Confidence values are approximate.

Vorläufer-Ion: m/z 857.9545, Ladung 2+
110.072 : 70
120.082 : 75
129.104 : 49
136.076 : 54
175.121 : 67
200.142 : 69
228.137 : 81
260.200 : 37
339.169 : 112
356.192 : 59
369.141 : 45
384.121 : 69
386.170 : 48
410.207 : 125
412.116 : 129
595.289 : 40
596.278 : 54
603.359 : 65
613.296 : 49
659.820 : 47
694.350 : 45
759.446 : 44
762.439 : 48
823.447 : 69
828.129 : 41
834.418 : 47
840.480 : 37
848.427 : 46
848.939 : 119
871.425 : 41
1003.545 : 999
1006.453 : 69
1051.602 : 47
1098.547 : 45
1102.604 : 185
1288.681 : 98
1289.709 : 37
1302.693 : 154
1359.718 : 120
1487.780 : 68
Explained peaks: 175.121 = y1 +R, 762.439 = y6, 1003.545 = y9 +PGS, 1102.604 = y10 +V, 1288.681 = y11 +E(cam), 1359.718 = y12 +A, 1487.780 = y13 +Q, 228.137 = b2 +QV, 356.192 = b3 +Q, 613.296 = b5 +AE(cam), 339.169 = b3-NH3, 410.207 = b4-NH3, 595.289 = b5-H2O, 596.278 = b5-NH3, 694.350 = b6-H2O, 848.427 = b8-H2O, 200.142 = a2, 848.939 = prec-H2O^2+, 386.170 = QAE(cam) internal, 120.082 = imm. F
Peptide matches:
  QVQAE(cam)VPGSPIFVMR (prob. 0.90)
Formula: C76H123N21O22S
Calculated mass: 1713.8872 Da
Precursor error: +4.2 ppm
Bonds covered: 7 of 14
Source protein: Acetyl-CoA carboxylase 1 (ACACA, Q13085)
Protein positions: 336-350
Order not fixed by the main ion series: Q1-V2, P7-S9, P10-M14

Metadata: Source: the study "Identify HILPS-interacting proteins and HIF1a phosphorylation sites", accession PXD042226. The sample is from Homo sapiens. Sample details: material: RNA pull-down eluate; treatment: bait: biotinylated antisense HILPS RNA (control). Protease: trypsin. Fragmentation was carried out by HCD, with Q Exactive as the instrument.